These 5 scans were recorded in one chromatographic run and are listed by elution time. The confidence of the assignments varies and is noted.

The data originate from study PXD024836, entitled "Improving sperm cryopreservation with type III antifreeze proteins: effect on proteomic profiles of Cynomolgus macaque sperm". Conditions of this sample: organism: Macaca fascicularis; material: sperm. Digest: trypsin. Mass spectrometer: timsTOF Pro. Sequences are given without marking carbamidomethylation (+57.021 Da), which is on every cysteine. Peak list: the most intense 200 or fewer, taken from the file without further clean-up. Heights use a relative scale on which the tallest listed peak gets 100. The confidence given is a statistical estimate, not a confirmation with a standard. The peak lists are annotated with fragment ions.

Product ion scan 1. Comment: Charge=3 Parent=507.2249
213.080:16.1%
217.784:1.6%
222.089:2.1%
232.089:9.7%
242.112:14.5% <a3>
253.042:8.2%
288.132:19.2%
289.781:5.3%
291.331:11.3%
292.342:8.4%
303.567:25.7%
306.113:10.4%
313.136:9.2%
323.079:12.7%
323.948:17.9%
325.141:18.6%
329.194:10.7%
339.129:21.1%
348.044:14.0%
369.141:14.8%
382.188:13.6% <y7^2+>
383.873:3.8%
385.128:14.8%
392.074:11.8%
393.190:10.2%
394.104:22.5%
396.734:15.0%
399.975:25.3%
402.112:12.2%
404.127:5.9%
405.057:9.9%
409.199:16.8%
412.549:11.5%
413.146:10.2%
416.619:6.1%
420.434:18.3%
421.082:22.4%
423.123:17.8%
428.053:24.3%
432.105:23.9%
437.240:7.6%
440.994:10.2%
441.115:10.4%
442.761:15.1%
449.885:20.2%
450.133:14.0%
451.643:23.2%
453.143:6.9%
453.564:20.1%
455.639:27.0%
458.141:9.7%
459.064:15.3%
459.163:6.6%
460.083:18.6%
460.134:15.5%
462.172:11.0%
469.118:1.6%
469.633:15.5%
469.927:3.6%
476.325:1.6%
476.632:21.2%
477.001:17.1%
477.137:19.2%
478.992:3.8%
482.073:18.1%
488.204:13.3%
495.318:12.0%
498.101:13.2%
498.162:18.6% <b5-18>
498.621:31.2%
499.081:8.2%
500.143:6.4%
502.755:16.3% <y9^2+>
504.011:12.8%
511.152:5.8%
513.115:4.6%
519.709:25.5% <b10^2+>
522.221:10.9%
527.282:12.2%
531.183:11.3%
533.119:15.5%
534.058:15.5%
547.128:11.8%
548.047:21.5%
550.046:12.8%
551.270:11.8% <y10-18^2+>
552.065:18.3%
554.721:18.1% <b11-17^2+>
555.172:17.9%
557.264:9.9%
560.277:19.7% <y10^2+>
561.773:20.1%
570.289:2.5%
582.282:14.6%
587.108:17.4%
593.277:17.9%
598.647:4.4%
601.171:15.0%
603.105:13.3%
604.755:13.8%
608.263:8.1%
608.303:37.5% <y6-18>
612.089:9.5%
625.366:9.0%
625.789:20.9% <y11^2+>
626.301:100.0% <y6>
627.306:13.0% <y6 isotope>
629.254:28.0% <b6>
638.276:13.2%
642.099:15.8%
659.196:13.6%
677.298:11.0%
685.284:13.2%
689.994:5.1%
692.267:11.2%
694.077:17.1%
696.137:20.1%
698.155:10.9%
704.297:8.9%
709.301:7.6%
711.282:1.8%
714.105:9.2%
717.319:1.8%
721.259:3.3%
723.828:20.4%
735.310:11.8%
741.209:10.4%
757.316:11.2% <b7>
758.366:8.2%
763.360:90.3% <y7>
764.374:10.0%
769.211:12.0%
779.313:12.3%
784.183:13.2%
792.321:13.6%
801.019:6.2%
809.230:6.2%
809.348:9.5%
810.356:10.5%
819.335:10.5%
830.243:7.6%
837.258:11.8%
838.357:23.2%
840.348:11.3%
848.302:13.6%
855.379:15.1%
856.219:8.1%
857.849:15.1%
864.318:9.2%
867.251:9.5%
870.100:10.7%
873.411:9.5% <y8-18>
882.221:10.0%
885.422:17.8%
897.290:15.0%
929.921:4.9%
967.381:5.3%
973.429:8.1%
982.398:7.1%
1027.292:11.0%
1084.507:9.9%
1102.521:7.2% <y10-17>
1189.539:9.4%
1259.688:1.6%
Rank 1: GET(-h2o)MDLQHGSSFTK, probability 25%; GE(-h2o)TMDLQHGSSFTK, probability 15%; something unlisted, probability 60%

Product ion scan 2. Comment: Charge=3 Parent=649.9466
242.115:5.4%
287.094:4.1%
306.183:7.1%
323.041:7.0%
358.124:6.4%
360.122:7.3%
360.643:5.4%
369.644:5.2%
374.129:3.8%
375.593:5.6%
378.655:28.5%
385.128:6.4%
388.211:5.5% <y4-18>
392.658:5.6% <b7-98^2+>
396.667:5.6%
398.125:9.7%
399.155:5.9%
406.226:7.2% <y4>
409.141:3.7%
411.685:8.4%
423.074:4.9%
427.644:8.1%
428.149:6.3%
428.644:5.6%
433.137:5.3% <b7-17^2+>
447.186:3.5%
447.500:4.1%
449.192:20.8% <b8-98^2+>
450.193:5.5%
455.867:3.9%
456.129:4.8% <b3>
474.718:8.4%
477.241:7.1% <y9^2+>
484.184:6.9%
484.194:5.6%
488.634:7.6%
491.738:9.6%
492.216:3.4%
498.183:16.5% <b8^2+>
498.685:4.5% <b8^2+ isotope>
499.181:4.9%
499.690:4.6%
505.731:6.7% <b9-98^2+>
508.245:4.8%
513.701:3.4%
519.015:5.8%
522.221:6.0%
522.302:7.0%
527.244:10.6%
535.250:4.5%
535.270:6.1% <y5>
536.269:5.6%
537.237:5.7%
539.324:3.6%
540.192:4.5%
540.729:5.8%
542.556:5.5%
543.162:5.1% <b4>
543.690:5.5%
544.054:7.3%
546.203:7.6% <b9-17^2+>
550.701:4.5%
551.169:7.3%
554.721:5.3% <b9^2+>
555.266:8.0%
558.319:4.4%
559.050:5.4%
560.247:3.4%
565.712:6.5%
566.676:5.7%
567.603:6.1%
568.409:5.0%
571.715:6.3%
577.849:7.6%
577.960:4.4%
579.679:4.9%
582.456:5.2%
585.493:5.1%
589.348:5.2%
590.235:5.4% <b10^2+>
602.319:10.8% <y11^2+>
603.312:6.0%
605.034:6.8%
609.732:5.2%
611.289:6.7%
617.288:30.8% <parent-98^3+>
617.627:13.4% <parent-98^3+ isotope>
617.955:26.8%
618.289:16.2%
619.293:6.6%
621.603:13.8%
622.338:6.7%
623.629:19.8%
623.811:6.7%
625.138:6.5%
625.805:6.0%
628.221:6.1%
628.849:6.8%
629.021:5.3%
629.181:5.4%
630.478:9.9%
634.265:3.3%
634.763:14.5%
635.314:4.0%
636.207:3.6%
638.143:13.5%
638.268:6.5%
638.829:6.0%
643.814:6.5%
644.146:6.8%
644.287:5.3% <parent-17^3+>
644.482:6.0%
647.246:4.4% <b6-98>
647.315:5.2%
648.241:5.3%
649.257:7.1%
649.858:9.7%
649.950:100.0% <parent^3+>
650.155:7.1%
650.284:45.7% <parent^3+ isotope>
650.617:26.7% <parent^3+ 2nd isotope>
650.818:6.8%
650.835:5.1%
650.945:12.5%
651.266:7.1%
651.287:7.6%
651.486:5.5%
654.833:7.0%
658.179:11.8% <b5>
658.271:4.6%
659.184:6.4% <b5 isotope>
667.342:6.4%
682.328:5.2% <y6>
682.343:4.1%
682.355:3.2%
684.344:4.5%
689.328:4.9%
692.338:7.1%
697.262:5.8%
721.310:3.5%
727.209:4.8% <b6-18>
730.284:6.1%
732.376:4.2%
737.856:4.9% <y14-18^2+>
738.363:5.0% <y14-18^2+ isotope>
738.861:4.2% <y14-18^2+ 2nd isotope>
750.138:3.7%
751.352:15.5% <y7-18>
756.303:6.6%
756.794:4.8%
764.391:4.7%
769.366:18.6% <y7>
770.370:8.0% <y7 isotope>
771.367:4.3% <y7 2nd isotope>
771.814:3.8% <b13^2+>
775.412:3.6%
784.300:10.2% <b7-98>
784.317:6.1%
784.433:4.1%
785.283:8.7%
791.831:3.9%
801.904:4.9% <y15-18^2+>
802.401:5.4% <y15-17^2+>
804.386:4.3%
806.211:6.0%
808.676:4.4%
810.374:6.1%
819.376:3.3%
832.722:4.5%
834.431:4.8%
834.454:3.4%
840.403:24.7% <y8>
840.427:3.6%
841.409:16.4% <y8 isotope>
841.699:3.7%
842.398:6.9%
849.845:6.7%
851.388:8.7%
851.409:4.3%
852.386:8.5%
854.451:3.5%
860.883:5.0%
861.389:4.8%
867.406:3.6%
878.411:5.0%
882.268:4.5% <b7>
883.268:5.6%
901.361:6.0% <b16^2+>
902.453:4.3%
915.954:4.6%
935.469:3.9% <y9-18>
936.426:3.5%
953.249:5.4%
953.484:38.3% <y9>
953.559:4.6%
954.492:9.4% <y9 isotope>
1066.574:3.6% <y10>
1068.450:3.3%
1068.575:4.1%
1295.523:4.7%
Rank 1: S(ph)CKSDSHLLASFETGTK, probability 75%; SCKS(ph)DSHLLASFETGTK, probability 15%; SCKSDS(ph)HLLASFETGTK, probability 5%

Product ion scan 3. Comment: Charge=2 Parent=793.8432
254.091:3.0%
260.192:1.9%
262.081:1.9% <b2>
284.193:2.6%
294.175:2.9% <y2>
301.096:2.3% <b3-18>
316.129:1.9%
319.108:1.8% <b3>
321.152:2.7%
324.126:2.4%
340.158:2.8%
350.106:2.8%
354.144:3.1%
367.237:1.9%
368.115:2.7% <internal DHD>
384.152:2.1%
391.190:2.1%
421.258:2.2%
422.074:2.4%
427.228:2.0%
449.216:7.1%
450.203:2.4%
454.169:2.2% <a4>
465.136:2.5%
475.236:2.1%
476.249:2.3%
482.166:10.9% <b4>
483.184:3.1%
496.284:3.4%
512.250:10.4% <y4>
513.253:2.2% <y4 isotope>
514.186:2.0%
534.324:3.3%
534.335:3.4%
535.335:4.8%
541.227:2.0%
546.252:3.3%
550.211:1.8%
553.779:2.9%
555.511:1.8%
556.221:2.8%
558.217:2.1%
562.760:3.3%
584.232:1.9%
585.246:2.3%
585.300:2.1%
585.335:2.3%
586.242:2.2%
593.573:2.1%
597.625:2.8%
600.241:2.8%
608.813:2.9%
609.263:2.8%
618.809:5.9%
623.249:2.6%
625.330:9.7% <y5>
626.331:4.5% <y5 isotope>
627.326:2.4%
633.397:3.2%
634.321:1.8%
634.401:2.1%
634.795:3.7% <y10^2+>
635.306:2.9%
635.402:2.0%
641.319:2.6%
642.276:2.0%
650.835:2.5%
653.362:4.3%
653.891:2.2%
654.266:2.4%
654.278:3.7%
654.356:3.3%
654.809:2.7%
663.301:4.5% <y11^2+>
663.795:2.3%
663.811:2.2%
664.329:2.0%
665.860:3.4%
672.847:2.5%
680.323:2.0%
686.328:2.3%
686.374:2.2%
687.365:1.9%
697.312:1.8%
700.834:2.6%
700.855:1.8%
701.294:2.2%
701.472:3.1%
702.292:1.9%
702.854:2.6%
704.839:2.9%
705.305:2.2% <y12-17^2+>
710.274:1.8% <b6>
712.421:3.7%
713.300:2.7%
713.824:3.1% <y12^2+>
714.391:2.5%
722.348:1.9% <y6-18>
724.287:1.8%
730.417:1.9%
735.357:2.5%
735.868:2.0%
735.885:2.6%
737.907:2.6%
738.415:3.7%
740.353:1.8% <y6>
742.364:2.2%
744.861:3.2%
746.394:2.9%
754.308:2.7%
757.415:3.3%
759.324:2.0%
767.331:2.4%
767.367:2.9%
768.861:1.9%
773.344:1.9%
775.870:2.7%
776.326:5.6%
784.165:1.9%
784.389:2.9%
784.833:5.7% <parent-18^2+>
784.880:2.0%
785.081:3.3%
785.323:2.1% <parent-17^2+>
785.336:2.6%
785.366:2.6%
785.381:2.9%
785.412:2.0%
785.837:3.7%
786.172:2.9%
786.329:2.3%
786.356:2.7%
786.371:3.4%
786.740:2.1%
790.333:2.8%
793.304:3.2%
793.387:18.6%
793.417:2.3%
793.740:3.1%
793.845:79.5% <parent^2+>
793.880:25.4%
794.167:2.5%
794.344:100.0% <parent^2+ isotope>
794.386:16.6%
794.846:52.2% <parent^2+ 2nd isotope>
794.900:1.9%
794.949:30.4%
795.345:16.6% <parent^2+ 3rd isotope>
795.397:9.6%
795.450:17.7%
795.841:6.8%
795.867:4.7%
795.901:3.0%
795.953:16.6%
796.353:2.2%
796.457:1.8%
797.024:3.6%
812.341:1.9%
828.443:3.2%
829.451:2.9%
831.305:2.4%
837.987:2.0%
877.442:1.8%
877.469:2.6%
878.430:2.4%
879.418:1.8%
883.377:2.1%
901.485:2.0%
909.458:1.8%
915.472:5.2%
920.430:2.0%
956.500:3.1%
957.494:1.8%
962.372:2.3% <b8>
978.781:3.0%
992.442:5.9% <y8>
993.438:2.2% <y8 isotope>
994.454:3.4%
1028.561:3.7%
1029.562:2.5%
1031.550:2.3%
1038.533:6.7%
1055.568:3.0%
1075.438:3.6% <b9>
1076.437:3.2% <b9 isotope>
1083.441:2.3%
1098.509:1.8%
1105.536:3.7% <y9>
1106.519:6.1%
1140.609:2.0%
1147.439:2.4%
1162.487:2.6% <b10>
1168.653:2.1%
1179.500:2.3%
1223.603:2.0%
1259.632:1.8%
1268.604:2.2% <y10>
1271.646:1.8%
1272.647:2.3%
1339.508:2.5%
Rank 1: CTGYIDHDISMFK, probability 99%
Elemental formula: C69H103N17O22S2; Bonds covered: 11 of 12; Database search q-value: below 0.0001; Specificity: one end was not made by the enzyme

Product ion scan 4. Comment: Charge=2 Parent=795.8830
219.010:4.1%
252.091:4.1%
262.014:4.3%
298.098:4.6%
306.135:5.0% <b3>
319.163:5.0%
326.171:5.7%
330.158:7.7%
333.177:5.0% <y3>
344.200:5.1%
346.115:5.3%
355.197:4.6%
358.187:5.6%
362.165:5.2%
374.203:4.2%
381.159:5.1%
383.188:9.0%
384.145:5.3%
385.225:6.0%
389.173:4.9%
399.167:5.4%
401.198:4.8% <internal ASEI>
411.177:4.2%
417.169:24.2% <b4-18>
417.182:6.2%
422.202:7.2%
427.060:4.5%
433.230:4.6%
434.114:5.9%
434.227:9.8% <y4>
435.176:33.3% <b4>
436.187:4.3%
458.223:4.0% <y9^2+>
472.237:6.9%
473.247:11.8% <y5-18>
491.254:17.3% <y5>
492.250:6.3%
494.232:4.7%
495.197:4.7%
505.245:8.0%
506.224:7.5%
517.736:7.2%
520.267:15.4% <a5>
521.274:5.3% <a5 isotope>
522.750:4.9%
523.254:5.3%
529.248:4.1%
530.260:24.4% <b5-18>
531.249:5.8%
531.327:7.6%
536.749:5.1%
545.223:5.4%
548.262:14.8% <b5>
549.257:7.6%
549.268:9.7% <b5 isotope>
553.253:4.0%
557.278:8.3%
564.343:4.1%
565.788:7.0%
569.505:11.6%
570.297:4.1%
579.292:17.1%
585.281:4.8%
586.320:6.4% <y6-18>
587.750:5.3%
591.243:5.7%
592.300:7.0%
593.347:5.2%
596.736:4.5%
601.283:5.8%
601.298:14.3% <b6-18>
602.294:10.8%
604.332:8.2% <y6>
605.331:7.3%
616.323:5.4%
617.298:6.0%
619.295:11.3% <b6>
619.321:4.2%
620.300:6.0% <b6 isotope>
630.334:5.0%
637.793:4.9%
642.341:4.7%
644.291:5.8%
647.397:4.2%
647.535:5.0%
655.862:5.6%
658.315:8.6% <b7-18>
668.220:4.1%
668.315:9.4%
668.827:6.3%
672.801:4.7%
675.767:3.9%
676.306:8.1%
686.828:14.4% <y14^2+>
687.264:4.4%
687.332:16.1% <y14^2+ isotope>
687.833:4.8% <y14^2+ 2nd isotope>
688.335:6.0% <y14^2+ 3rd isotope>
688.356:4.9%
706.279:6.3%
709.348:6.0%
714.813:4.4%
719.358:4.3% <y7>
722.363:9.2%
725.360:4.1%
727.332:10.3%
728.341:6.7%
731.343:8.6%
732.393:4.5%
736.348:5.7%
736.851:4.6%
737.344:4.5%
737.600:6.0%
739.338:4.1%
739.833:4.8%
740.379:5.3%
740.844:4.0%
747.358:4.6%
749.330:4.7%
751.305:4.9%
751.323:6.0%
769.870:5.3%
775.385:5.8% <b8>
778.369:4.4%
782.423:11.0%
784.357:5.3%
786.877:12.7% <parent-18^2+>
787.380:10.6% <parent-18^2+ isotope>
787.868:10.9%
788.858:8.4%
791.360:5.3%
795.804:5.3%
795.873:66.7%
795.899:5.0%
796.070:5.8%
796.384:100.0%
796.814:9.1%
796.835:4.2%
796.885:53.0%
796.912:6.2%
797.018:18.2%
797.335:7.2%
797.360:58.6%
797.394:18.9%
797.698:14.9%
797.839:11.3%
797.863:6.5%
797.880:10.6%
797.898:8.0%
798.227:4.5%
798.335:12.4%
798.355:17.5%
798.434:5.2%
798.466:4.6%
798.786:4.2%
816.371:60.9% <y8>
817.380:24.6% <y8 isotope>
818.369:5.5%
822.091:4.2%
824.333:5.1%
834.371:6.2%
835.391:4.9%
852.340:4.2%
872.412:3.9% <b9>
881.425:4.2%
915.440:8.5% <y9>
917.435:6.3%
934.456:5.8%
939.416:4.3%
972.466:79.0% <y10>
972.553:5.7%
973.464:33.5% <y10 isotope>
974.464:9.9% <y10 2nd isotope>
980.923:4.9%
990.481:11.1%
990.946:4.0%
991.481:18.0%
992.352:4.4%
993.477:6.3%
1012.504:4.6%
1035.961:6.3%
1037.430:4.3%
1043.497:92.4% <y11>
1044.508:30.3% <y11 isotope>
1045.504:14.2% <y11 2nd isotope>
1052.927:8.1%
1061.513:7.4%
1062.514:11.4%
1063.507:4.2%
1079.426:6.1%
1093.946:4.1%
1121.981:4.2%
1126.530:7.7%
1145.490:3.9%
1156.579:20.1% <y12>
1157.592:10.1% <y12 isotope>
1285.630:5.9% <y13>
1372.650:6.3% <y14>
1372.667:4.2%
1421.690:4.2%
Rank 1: FASEIAGVD(-h2o)DLGTTGR, probability 40%; FASEIAGVDD(-h2o)LGTTGR, probability 40%; something unlisted, probability 20%

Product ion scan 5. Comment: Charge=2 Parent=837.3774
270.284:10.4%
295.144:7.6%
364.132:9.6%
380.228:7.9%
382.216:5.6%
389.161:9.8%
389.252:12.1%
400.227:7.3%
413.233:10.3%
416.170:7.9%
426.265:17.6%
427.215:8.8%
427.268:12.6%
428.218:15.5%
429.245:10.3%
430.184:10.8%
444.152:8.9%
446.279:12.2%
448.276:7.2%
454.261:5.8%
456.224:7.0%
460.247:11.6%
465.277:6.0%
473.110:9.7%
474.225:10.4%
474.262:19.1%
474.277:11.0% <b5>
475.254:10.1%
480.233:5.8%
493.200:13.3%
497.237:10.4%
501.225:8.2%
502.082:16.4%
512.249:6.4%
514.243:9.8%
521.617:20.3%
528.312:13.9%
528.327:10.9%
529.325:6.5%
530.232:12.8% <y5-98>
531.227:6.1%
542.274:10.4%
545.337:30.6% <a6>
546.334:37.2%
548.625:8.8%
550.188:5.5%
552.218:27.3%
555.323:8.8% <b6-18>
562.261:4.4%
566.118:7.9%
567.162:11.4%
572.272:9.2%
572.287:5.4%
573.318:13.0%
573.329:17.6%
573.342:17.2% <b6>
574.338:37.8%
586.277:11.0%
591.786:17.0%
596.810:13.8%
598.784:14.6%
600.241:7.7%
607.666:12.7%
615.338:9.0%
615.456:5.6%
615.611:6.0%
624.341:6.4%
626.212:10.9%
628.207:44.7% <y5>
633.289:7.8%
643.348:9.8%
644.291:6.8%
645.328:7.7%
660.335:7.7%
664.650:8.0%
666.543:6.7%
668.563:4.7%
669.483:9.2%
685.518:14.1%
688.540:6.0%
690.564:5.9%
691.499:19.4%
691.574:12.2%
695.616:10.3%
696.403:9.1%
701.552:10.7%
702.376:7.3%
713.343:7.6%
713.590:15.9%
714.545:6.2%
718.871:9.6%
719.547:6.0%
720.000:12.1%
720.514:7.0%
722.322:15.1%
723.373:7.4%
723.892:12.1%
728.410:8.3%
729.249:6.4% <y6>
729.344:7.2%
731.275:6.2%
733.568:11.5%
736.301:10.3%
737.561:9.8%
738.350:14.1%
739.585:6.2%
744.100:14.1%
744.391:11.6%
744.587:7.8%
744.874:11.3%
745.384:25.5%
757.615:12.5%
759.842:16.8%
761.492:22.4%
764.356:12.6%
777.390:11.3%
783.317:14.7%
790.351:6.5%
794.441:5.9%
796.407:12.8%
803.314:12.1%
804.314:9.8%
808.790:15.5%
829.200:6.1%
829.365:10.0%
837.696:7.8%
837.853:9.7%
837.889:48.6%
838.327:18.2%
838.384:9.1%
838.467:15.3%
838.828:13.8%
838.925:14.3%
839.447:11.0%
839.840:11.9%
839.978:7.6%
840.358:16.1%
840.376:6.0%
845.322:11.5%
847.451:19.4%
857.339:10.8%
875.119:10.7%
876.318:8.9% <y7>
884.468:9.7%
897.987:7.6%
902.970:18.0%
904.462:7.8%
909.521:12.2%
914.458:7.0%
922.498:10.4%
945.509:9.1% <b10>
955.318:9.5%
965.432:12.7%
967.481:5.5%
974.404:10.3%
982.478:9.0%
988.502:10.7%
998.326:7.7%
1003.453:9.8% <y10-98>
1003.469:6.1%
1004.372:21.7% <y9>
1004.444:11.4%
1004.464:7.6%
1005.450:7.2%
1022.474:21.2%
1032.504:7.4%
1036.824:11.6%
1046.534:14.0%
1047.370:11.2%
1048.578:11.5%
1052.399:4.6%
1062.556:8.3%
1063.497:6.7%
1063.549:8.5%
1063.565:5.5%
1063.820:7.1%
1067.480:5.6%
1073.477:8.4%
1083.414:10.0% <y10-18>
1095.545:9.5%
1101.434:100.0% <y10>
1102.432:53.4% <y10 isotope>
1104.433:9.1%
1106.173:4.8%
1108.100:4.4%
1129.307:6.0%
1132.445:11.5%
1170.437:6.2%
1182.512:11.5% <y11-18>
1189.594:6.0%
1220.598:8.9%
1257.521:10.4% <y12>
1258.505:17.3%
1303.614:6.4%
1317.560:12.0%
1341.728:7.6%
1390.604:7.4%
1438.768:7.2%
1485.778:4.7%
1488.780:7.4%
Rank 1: GVLFGVPGAFTPGCS(ph)K, probability 70%; something unlisted, probability 30%